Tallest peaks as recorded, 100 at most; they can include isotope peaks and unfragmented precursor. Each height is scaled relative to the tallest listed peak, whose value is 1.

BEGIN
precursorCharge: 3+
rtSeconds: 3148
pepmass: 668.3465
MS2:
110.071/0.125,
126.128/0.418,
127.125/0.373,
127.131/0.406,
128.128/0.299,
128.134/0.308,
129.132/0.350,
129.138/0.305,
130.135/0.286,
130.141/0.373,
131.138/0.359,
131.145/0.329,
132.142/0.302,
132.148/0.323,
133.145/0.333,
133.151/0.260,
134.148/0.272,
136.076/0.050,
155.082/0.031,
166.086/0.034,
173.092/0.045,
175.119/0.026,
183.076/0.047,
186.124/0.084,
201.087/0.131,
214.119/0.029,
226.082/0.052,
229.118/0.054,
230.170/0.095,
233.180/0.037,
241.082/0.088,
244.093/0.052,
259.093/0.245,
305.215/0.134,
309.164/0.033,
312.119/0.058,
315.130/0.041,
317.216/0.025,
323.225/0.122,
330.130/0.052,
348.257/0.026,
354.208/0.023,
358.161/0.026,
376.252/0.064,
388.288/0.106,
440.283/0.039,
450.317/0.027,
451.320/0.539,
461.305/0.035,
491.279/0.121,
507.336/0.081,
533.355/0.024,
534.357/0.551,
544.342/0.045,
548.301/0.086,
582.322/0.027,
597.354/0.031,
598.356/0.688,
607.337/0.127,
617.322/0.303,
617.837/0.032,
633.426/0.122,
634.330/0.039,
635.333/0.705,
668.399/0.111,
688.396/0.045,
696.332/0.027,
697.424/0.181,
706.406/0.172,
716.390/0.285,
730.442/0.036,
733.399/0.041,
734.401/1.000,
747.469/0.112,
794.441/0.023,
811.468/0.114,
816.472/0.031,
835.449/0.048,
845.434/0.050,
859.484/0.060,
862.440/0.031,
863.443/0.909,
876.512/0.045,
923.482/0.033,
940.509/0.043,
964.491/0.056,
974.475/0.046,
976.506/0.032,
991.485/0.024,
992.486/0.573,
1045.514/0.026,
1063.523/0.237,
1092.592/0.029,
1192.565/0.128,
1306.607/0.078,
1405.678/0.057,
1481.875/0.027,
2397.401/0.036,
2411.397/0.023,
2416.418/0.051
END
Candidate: (+304.21)-ADGSVEEAENVM(+15.99)K(+304.21) - high
Modified residues: a TMTpro tag on the N-terminus, oxidation on M12 and a TMTpro tag on K13
Share of listed intensity explained: 89%
Backbone bonds with an ion: 12 of 12
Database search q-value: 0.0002
Residues whose order the peaks leave open: none
Ions assigned: 126.128 -> reporter ion, 127.125 -> reporter ion, 127.131 -> reporter ion, 128.128 -> reporter ion, 128.134 -> reporter ion, 129.132 -> reporter ion, 129.138 -> reporter ion, 130.135 -> reporter ion, 130.141 -> reporter ion, 131.138 -> reporter ion, 131.145 -> reporter ion, 132.142 -> reporter ion, 132.148 -> reporter ion, 133.145 -> reporter ion, 133.151 -> reporter ion, 134.148 -> reporter ion, 173.092 -> int. EA-CO, 183.076 -> int. EA-H2O, 186.124 -> int. NV-CO, 201.087 -> int. EA, 214.119 -> int. NV, 226.082 -> int. EN-H2O, 229.118 -> int. VE, 241.082 -> int. EE-H2O, 244.093 -> int. EN, 259.093 -> int. EE, 305.215 -> tag ion, 312.119 -> int. EEA-H2O, 315.130 -> int. AEN, 330.130 -> int. EEA, 348.257 -> a1, 358.161 -> int. VEE, 376.252 -> b1, 451.320 -> y1, 491.279 -> b2, 534.357 -> y2-CH4SO, 548.301 -> b3, 598.356 -> y2, 607.337 -> a4, 617.322 -> b4-H2O, 633.426 -> y3-CH4SO, 635.333 -> b4, 697.424 -> y3, 706.406 -> a5, 716.390 -> b5-H2O, 734.401 -> b5, 747.469 -> y4-CH4SO, 794.441 -> y4-NH3, 811.468 -> y4, 835.449 -> a6, 845.434 -> b6-H2O, 863.443 -> b6, 876.512 -> y5-CH4SO, 923.482 -> y5-NH3, 940.509 -> y5, 964.491 -> a7, 974.475 -> b7-H2O, 992.486 -> b7, 1045.514 -> b8-H2O, 1063.523 -> b8, 1192.565 -> b9, 1306.607 -> b10, 1405.678 -> b11

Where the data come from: The sample comes from Rattus norvegicus. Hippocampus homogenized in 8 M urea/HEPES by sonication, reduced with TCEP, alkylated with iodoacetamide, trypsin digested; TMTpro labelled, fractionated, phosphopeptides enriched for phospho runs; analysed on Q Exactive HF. Recorded for this sample: material: hippocampus; time: young adult (8 weeks old at start); tmt mix: ethanol gavage and water gavage rats; fraction: 9. Peptides were produced with trypsin as the protease. Spectra were acquired on Q Exactive HF.